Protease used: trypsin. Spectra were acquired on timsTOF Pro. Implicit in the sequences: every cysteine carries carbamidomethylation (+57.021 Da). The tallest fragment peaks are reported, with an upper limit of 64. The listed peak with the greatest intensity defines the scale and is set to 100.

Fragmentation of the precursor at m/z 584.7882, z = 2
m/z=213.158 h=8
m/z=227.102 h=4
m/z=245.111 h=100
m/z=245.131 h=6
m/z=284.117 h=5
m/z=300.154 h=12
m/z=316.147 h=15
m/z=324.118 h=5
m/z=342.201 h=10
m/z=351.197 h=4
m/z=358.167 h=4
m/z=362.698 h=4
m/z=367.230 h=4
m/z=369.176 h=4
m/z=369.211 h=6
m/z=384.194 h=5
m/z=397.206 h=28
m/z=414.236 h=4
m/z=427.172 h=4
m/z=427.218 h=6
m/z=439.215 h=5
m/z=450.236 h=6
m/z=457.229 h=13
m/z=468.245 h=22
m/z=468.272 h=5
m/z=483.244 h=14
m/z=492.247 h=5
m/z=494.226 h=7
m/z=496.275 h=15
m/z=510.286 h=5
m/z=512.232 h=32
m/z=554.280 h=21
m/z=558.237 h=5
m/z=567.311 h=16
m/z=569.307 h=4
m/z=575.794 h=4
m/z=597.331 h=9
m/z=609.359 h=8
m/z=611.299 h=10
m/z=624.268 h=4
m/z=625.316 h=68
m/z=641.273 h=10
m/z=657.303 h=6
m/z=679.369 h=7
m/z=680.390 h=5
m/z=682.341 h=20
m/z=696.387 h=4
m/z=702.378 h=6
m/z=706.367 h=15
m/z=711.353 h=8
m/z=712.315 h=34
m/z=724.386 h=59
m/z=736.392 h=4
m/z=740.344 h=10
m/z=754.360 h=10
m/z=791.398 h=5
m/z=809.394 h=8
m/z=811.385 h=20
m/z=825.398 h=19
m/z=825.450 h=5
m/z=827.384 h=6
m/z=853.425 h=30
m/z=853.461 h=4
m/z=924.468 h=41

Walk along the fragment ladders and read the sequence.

With a charge of 2+, the precursor at m/z 584.7882 amounts to 1167.562 Da as a neutral molecule.

From a start of water plus a proton (19.018), the y ions read from the C-terminal end:
y2 245.111: +226.093 = a gap that may be E + P (this step gives no order)
y3 316.147: +71.036 = A
y ion 827.384: +511.237 = an unassigned stretch
Step from the last y ion to MH+: 341.19 = an unassigned stretch

Stepping through the b ions from the N-terminus, beginning from a proton (1.007):
b2 213.158: +212.151 = a gap that may be L/I + V (this step gives no order)
b3 342.201: +129.043 = E
b4 457.229: +115.028 = D
b5 554.280: +97.051 = P
b6 625.316: +71.036 = A
b7 724.386: +99.070 = V
b8 853.425: +129.039 = E
b9 924.468: +71.043 = A
Gap between the last b ion and the whole peptide (MH+, less water): 226.09 = a gap that may be E + P (this step gives no order)

Combined: (212.151 Da)EDPAVEA(226.093 Da). These steps give only the mass of each gap.

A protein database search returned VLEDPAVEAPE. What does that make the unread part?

Gap 212.151 -> VL (212.152)
Gap 226.093 -> PE (226.095)
The whole peptide comes to 1167.566 Da, against 1167.562 measured.

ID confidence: 99%
Marked peaks: [(245.111, "y2"), (316.147, "y3"), (827.384, "y8"), (213.158, "b2"), (342.201, "b3"), (457.229, "b4"), (554.280, "b5"), (625.316, "b6"), (724.386, "b7"), (853.425, "b8"), (924.468, "b9"), (227.102, "y2-H2O"), (427.172, "y4-H2O"), (439.215, "b4-H2O"), (706.367, "b7-H2O"), (696.387, "a7"), (575.794, "parent-H2O++"), (300.154, "int AVE"), (397.206, "int PAVE"), (468.245, "int PAVEA")]